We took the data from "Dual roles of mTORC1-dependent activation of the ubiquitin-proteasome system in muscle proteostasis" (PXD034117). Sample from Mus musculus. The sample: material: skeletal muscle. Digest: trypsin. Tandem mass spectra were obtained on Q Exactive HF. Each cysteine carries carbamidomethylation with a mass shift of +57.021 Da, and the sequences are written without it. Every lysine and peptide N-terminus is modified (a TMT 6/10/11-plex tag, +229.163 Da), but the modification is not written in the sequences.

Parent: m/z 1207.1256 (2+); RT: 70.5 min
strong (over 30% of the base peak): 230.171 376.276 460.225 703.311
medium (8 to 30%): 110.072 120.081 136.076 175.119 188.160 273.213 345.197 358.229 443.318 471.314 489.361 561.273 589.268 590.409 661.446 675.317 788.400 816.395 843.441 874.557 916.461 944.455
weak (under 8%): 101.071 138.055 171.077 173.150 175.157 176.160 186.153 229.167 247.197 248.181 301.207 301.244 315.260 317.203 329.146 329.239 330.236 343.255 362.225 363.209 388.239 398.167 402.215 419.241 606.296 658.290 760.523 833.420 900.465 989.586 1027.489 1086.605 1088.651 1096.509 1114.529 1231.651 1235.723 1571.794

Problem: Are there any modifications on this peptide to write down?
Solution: Yes, modified as follows: oxidation on M7.

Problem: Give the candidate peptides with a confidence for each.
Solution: DDENLQM[Oxidation]SFVDNVATLK
Assignment confidence: 99%

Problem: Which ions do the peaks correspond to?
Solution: 101.071: Q immonium, 120.081: F immonium, 230.171: tag ion, 317.203: a1, 329.146: int(VDN), 345.197: b1, 376.276: y1, 460.225: b2, 489.361: y2, 561.273: a3, 589.268: b3, 590.409: y3, 661.446: y4, 675.317: a4, 703.311: b4, 788.400: a5, 816.395: b5, 874.557: y6, 916.461: a6, 944.455: b6, 989.586: y7, 1027.489: b7-CH4SO, 1088.651: y8, 1114.529: b8-CH4SO, 1235.723: y9

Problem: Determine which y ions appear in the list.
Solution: y1, y2, y3, y4, y6, y7, y8 and y9.

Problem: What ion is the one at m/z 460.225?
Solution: The peak at m/z 460.225 is b2: the first 2 residues (DD), charge 1+.